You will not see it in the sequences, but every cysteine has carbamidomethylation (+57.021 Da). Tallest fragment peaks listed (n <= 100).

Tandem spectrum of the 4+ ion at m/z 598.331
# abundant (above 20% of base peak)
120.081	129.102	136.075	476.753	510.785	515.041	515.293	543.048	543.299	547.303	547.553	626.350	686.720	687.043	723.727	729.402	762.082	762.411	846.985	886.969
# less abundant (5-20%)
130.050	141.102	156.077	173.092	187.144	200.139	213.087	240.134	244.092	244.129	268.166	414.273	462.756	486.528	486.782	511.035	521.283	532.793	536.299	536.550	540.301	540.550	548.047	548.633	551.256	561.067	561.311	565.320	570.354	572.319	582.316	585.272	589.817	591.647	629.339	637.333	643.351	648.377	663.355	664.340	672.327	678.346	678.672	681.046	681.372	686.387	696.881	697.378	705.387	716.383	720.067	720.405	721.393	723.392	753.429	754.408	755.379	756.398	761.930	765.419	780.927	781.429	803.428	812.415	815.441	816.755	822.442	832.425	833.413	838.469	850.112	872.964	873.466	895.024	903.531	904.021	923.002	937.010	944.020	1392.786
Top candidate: KATLPDADKERLAILGIHNEVS (confidence 99%)
Calculated mass: 2389.2965 Da | Explained intensity: 22% | Backbone bonds with an ion: 14 of 21 | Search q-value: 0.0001 | From protein: Alpha-actinin-1 (ACTN1, P12814) | Protein positions: 555-576 | Species: Homo sapiens | Precursor neutral mass: 2389.295 Da
Assignments:
m/z 200.139: b2+
m/z 414.273: b4+
m/z 565.320: y15+++
m/z 585.272: y5+
m/z 626.350: b6+
m/z 648.377: b18+++
m/z 686.387: b19+++
m/z 686.720: b19+++ 13C
m/z 696.881: b13-NH3++
m/z 697.378: b7+
m/z 705.387: b13++
m/z 729.402: b20+++
m/z 753.429: b14-NH3++
m/z 755.379: y7+
m/z 761.930: b14++
m/z 762.411: b21+++
m/z 781.429: y14-NH3++
m/z 812.415: b8+
m/z 838.469: b16-NH3++
m/z 846.985: b16++
m/z 895.024: b17-NH3++
m/z 903.531: b17++

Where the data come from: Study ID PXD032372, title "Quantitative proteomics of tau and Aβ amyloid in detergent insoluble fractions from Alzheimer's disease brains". Species sampled: Homo sapiens. Cleaved with Lys-N. Mass spectrometer Orbitrap Eclipse, fragmentation HCD.